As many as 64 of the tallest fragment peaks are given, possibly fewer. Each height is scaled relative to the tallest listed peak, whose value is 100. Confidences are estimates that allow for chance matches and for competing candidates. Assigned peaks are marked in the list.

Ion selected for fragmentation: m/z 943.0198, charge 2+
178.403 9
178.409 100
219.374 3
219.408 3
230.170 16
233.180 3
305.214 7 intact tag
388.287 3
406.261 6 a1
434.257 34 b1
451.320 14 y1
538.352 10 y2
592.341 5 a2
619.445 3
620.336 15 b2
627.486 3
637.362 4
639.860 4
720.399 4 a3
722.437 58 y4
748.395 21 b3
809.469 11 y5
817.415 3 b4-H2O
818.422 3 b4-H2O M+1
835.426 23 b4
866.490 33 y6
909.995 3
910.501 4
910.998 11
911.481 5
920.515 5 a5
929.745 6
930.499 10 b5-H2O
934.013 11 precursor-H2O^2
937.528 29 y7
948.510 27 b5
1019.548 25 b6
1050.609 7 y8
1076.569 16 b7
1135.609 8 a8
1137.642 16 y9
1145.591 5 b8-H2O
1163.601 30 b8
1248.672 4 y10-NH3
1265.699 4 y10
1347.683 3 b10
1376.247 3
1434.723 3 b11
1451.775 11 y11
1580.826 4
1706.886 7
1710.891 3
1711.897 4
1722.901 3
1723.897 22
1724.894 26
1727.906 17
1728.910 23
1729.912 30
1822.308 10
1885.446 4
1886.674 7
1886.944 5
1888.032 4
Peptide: (tmtpro)-EWQSLAGSPSSK(tmtpro) - 99%
Theoretical neutral mass: 1884.0238 Da; Error: +0.6 ppm; Cleavages seen: 10 of 11; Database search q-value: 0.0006; Protein: Peroxisomal bifunctional enzyme (EHHADH, Q08426); Residues: 711-722; Protein's organism: Homo sapiens

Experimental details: The specimen is from Homo sapiens. Sample details: strain: HCT116; material: cell lysate; extract: soluble fraction after 48-58 °C heat gradient; multiplexed treatments: water control, O-acetyl-ADP-ribose, ADP-ribose, nicotinamide, NAD, AMP (1 mM each). Proteolysis was carried out with trypsin. The measurements used Orbitrap Fusion Lumos as the mass spectrometer and HCD for fragmentation.